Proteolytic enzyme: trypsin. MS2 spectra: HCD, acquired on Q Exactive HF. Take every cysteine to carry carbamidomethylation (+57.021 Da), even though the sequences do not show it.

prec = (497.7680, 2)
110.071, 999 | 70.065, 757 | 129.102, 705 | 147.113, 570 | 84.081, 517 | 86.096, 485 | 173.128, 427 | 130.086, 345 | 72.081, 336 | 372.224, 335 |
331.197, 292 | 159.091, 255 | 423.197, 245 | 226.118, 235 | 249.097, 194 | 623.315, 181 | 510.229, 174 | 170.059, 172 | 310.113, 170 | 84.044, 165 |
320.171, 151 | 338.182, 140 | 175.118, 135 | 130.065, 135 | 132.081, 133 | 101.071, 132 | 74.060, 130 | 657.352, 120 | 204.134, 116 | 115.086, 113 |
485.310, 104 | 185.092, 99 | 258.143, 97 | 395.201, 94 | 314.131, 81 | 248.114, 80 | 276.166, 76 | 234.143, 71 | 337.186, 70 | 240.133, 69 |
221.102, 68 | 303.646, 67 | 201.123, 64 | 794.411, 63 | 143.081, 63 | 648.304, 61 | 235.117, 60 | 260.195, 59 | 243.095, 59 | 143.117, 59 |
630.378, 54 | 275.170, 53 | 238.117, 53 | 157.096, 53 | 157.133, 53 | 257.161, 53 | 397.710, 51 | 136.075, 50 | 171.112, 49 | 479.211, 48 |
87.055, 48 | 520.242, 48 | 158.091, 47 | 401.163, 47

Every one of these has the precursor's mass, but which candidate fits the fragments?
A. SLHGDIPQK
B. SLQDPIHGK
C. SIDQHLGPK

The peptide is SLHGDIPQK (A). Tally of matched b and y ions: 12 for A, 6 for B and 5 for C.

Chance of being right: 0.99
Ion assignments:
70.065: immonium P
84.044: immonium Q-NH3
84.081: immonium K-NH3
86.096: immonium L/I
101.071: immonium Q
110.071: immonium H
129.102: y1-H2O+
130.086: y1-NH3+
147.113: y1+
173.128: a2+
201.123: b2+
226.118: int PQ
257.161: y2-H2O+
258.143: y2-NH3+
275.170: y2+
310.113: int HGD
320.171: b3-H2O+
338.182: b3+
372.224: y3+
395.201: b4+
397.710: y7++
423.197: int LHGD
485.310: y4+
510.229: b5+
623.315: b6+
657.352: y6+
794.411: y7+